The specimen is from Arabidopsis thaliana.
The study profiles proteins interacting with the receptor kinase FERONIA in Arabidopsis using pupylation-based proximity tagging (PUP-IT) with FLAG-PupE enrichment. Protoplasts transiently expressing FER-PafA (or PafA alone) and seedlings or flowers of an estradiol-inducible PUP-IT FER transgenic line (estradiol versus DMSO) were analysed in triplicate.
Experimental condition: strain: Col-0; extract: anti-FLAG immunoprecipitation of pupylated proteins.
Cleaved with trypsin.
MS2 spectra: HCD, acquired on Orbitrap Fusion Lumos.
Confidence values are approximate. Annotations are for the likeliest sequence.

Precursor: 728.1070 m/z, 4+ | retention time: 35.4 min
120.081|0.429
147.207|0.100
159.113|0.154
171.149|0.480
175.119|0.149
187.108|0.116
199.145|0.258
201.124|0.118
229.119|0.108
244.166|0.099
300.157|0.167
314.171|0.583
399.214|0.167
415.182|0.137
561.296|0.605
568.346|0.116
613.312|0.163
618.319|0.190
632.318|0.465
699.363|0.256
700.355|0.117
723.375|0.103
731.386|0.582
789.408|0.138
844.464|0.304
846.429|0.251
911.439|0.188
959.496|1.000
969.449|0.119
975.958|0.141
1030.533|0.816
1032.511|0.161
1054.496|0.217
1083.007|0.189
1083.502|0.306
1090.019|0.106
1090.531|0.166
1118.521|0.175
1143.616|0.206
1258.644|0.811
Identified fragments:
  959.496 b(8)
  561.296 y(5)
  120.081 Imm-F
  1083.502 b(18) 2+ isotope
  699.363 b(6)
  846.429 b(7)
  618.319 b(10) 2+
  1083.007 b(18) 2+
  911.439 y(16) 2+
  1118.521 b(19) 2+
  300.157 internal-DAL
  1032.511 y(18) 2+
  175.119 y(1)
  975.958 y(17) 2+
  415.182 internal-DALD
Peptide: (cam)-RPPGYAFLEFDDERDALDAISALDR
Est. probability: 30%
Also possible: none close
Observed mass: 2908.399 Da